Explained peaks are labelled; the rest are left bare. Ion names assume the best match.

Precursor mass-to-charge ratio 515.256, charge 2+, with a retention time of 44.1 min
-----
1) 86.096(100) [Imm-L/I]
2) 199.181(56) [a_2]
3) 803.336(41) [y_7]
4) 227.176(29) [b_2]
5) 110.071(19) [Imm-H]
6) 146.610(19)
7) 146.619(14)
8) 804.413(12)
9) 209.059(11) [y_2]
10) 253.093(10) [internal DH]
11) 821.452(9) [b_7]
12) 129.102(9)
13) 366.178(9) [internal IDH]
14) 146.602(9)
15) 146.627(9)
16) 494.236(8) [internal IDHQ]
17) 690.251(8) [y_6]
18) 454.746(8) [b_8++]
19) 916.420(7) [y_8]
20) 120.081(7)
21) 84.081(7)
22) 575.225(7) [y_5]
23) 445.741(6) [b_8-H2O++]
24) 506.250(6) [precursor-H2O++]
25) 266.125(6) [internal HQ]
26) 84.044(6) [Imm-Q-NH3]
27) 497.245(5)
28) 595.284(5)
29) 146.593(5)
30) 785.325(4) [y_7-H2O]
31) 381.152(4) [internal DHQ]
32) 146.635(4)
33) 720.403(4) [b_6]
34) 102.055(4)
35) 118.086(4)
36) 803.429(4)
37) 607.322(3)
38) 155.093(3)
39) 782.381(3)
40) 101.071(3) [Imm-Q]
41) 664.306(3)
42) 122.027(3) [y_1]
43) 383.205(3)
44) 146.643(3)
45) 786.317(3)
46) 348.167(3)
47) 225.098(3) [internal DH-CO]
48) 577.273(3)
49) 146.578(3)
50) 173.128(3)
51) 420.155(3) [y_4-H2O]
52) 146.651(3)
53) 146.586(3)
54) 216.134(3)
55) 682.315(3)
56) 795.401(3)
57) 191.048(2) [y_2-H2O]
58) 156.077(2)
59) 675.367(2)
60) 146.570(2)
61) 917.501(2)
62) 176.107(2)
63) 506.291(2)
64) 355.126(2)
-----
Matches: {"LLIDHQTSC": 0.99}
Modifications: none; Chemical formula: C43H72N12O15S; Calculated monoisotopic mass: 1028.4961 Da; Backbone bonds with an ion: 7 of 8; Taxon: Homo sapiens; Order not fixed by the main ion series: H5-Q6

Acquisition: The specimen is from Homo sapiens. Recorded for this sample: run type: fraction series; strain: SK-N-MC expressing HLA-A*02:01; material: cells; health: Ewing sarcoma; treatment: interferon gamma; dose: 100 IU/mL; time: 24 h; extract: HLA class I peptides (bb7.2 immunoprecipitation); fraction: 4. The peptides were analyzed without enzymatic digestion. The peptide ions were fragmented by HCD; the mass spectrometer was Orbitrap Fusion.